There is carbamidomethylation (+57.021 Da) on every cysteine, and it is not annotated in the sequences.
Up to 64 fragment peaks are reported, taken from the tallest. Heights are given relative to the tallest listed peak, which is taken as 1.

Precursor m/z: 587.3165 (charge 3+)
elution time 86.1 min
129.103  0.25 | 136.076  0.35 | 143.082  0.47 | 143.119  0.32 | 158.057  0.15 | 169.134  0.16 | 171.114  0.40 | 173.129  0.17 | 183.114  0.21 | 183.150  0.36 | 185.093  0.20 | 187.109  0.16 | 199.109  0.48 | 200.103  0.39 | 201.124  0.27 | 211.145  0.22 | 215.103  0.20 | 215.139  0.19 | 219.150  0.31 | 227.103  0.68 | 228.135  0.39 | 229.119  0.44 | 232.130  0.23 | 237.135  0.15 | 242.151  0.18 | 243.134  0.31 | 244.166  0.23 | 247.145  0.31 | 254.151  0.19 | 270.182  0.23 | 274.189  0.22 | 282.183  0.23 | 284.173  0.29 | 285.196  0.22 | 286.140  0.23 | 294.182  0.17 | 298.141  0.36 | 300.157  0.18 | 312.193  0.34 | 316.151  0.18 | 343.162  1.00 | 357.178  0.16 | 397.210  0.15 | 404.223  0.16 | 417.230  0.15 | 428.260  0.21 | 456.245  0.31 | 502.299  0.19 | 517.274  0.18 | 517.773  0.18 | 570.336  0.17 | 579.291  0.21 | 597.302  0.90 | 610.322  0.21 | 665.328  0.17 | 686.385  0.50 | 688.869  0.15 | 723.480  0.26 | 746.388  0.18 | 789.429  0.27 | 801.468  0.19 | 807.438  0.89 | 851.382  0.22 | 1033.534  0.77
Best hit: AAGLDVTVPEPLPTDHK
ID confidence: good, 90%
Other possibilities: n/a
Mods: none; Molecular formula: C78H126N20O26; Precursor mass error: +7.1 ppm; Bonds covered: 6 of 16; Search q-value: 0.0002
Fragment ions: 284.173 y2, 597.302 y5, 807.438 y7, 404.223 y7 2+, 1033.534 y9, 517.274 y9 2+, 143.082 b2, 200.103 b3, 129.103 y1-H2O, 579.291 y5-H2O, 789.429 y7-H2O, 610.322 b7-H2O, 242.151 internal AGL, 286.140 internal GLD, 294.182 internal LPT-H2O, 298.141 internal DVT-H2O, 312.193 internal LPT, 316.151 internal DVT, 357.178 internal AGLD, 517.773 y9 2+ iso1

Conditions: Sampled organism(s): Nematostella vectensis. Sample details: material: whole polyps (3 females pooled); strain: North Carolina population; treatment: control (20 °C, normal conditions). Proteolysis: trypsin. Tandem mass spectra were obtained on Q Exactive by means of HCD fragmentation.